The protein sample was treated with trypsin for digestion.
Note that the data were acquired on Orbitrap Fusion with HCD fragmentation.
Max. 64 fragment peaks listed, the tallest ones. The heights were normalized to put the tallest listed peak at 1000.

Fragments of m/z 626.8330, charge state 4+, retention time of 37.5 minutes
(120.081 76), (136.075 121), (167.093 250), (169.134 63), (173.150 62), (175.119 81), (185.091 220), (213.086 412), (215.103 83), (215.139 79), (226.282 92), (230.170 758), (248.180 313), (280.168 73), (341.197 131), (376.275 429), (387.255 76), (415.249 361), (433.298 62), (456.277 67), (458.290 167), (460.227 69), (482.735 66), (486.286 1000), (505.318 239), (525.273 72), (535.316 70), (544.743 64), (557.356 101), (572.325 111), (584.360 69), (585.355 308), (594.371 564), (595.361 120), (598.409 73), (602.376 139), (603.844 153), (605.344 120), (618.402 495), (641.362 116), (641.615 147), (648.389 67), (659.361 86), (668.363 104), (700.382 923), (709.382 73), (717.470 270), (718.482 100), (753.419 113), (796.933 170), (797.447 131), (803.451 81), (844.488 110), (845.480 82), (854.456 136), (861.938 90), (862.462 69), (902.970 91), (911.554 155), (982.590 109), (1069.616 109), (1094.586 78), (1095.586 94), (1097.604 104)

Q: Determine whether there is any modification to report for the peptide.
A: Yes, it bears a TMT 6/10/11-plex tag on the N-terminus, carbamidomethylation on H16 and a TMT 6/10/11-plex tag on K20.

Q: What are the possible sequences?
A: [TMT6plex]-GGAAVDPDSGLEHSAH[Carbamidomethyl]VLEK[TMT6plex]
Probability correct: 90%
Next best: none in contention

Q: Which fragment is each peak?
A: y1 = 376.275, y2 = 505.318, y3 = 618.402, y4 = 717.470, y5 = 911.554, y5^2 = 456.277, y6 = 982.590, y7 = 1069.616, y7^2 = 535.316, y8^2 = 603.844, y9^2 = 668.363, y11^2 = 753.419, y12^2 = 796.933, y13^2 = 854.456, y14^2 = 902.970, b3 = 415.249, b4 = 486.286, b5 = 585.355, b6 = 700.382, y9-18^2 = 659.361, a3 = 387.255, a4 = 458.290, a5 = 557.356, internal DP-28 = 185.091, internal DP = 213.086, internal VD = 215.103, tag ion = 230.170